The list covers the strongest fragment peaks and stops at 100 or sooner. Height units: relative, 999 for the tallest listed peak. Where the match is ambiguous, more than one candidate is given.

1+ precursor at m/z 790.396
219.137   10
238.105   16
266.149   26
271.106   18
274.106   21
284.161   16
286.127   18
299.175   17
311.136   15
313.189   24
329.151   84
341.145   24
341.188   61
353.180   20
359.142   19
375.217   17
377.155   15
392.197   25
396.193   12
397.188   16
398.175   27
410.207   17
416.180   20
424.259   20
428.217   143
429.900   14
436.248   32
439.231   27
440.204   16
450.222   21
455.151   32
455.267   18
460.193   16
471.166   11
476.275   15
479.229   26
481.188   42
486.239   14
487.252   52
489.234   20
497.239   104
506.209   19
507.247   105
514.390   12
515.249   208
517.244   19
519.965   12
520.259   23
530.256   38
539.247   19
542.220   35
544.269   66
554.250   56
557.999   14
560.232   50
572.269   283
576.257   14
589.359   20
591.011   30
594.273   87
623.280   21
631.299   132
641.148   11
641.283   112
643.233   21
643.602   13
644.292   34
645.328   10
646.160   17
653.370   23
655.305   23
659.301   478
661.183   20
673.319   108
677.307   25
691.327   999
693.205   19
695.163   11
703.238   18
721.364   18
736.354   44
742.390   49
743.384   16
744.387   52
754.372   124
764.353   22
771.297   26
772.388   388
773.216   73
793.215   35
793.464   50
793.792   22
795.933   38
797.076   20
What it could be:
* VPSGSSGSL - very high
Mods: none
Chemical formula: C32H55N9O14
Calculated mass: 789.3868 Da
Bonds covered: 8 of 8
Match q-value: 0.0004
Species: Homo sapiens
Neutral mass: 789.389 Da
Peak identities: 219.137: y2, 284.161: b3, 313.189: a4, 329.151: internal PSGS, 341.188: b4, 410.207: b5-H2O, 416.180: internal PSGSS, 428.217: b5, 450.222: y5, 487.252: a6, 489.234: y6-H2O, 497.239: b6-H2O, 507.247: y6, 515.249: b6, 544.269: a7, 554.250: b7-H2O, 572.269: b7, 576.257: y7-H2O, 594.273: y7, 631.299: a8, 641.283: b8-H2O, 659.301: b8, 673.319: y8-H2O, 691.327: y8, 772.388: precursor-H2O

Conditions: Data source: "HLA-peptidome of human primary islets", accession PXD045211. Sample: Homo sapiens. Experimental condition: material: pancreatic islets; clinical group: non-diabetic donor; treatment: none (untreated); extract: HLA class I-bound peptides (W6/32 immunoprecipitation). A protease was not used on the sample before the peptides were measured. What were the spectra measured on? timsTOF SCP.